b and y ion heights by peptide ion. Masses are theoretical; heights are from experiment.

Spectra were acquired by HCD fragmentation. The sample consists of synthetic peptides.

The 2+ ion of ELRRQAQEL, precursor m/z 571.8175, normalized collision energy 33
> 132.102=0.10 y1
> 243.134=0.27 b2
> 261.145=0.04 y2
> 278.172=0.02 b4++
> 342.201=0.05 b5++
> 377.720=0.09 b6++
> 389.203=0.02 y3
> 399.235=0.03 b3
> 441.749=0.13 b7++
> 450.754=0.28 y7++
> 460.240=0.01 y4
> 506.270=0.54 b8++
> 507.296=1.00 y8++
> 555.336=0.04 b4
> 588.299=0.01 y5
> 683.395=0.01 b5
> 744.400=0.07 y6
> 754.432=0.02 b6

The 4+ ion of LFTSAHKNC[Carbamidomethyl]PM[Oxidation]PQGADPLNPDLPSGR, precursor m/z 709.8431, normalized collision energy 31
> 175.119=0.06 y1
> 208.616=0.05 y4++
> 232.140=0.03 y2
> 261.160=0.08 b2
> 265.158=0.02 y5++
> 319.172=0.06 y3
> 371.198=0.72 y7++
> 416.225=0.86 y4
> 428.220=0.12 y8++
> 449.239=0.01 b4
> 510.239=0.02 b13+++
> 520.277=0.01 b5
> 529.309=0.68 y5
> 533.288=0.02 y10++
> 552.926=0.01 b15+++
> 591.268=0.07 b16+++
> 623.619=0.03 b17+++
> 626.320=0.02 y12++
> 644.336=0.26 y6
> 652.300=0.05 b11++
> 657.336=0.06 b6
> 661.313=0.01 b18+++
> 699.328=0.02 b19+++
> 741.389=1.00 y7
> 764.855=0.09 b13++
> 785.430=0.04 b7
> 793.366=0.07 b14++
> 828.885=0.10 b15++
> 855.432=0.42 y8
> 859.404=0.02 y24+++
> 886.398=1.00 b16++
> 889.431=0.02 y17++
> 899.473=0.03 b8
> 934.925=0.07 b17++
> 991.467=0.12 b18++
> 1048.488=0.08 b19++
> 1059.504=0.03 b9
> 1303.592=0.07 b11

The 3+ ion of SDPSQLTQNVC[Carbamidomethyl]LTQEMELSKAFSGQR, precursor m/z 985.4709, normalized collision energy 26
> 175.119=0.08 y1
> 203.066=0.05 b2
> 300.119=0.07 b3
> 360.199=0.06 y3
> 387.151=0.06 b4
> 440.735=0.02 y8++
> 447.231=0.12 y4
> 497.277=0.07 y9++
> 515.210=0.18 b5
> 561.799=0.02 y10++
> 594.299=0.17 y5
> 627.319=0.06 y11++
> 628.294=0.37 b6
> 665.337=0.29 y6
> 691.840=0.06 y12++
> 729.341=0.10 b7
> 755.870=0.08 y13++
> 793.432=0.13 y7
> 806.393=0.14 y14++
> 857.400=0.09 b8
> 862.935=0.09 y15++
> 880.464=0.26 y8
> 942.951=0.56 y16++
> 971.443=0.04 b9
> 992.485=0.26 y17++
> 993.548=0.06 y9
> 1049.506=0.61 y18++
> 1070.511=0.06 b10
> 1113.536=0.42 y19++
> 1122.590=0.13 y10
> 1164.060=1.00 y20++
> 1220.602=0.57 y21++
> 1253.631=0.12 y11
> 1284.631=0.13 y22++
> 1328.147=0.11 y23++
> 1343.626=0.02 b12
> 1376.673=0.05 y24++
> 1382.673=0.09 y12
> 1390.647=0.01 b25++
> 1510.732=0.07 y13
> 1611.780=0.11 y14
> 1724.864=0.03 y15
> 1884.894=0.04 y16

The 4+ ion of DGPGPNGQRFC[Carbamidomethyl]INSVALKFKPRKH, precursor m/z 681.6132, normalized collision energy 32
> 156.077=1.00 y1
> 173.056=0.05 b2
> 270.108=0.09 b3
> 327.130=0.16 b4
> 406.748=0.08 y6++
> 470.796=0.07 y7++
> 527.338=0.09 y8++
> 537.326=0.31 y4
> 562.856=0.07 y9++
> 665.421=0.14 y5
> 667.716=0.04 y16+++
> 710.402=0.04 y17+++
> 712.928=0.11 y12++
> 729.409=0.22 y18+++
> 767.423=0.22 y19+++
> 769.470=0.05 y13++
> 799.774=0.81 y20+++
> 812.489=0.37 y6
> 818.781=0.94 y21+++
> 851.132=0.18 y22+++
> 940.584=0.12 y7
> 1053.668=0.05 y8
> 1124.705=0.04 y9

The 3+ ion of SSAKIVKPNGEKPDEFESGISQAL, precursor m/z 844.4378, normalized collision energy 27
> 132.102=0.28 y1
> 175.071=0.04 b2
> 203.139=0.46 y2
> 331.198=0.14 y3
> 374.203=0.13 b4
> 418.230=0.15 y4
> 487.287=0.40 b5
> 556.309=0.07 b11++
> 586.356=0.53 b6
> 620.356=0.17 b12++
> 675.367=0.04 y7
> 714.451=0.15 b7
> 726.396=0.11 b14++
> 790.918=0.11 b15++
> 864.452=0.16 b16++
> 928.973=0.31 b17++
> 972.489=0.21 b18++
> 1001.000=0.83 b19++
> 1057.542=1.00 b20++
> 1079.555=0.04 y20++
> 1101.058=0.49 b21++
> 1111.611=0.08 b11
> 1165.087=0.40 b22++
> 1200.606=0.12 b23++
> 1239.706=0.07 b12

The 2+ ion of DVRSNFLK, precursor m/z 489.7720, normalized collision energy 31
> 147.113=0.47 y1
> 215.103=0.02 b2
> 260.197=0.15 y2
> 286.643=0.02 b5++
> 360.177=0.06 b6++
> 371.204=0.03 b3
> 382.724=0.01 y6++
> 407.265=0.02 y3
> 432.259=0.65 y7++
> 458.236=0.01 b4
> 572.279=0.46 b5
> 608.340=0.04 y5
> 719.347=1.00 b6
> 764.441=0.02 y6
> 832.431=0.45 b7

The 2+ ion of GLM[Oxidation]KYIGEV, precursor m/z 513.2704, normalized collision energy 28
> 118.086=1.00 y1
> 171.113=0.48 b2
> 247.129=0.09 y2
> 304.150=0.19 y3
> 318.148=0.27 b3
> 390.210=0.05 b7++
> 417.234=0.08 y4
> 428.218=0.11 y7++
> 446.243=0.14 b4
> 454.731=0.06 b8++
> 484.760=0.12 y8++
> 580.298=0.07 y5
> 609.307=0.46 b5
> 708.393=0.48 y6
> 722.391=0.64 b6
> 779.412=0.52 b7
> 855.428=0.98 y7
> 908.455=0.67 b8

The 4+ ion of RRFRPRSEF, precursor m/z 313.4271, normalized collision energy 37
> 157.108=0.61 b2++
> 166.086=1.00 y1
> 206.131=0.16 b4+++
> 230.643=0.10 b3++
> 238.482=0.09 b5+++
> 290.516=0.75 b6+++
> 308.693=0.22 b4++
> 319.526=0.29 b7+++
> 357.220=0.81 b5++
> 396.212=0.18 y6++
> 435.270=0.40 b6++
> 460.278=0.32 b3
> 635.315=0.20 y5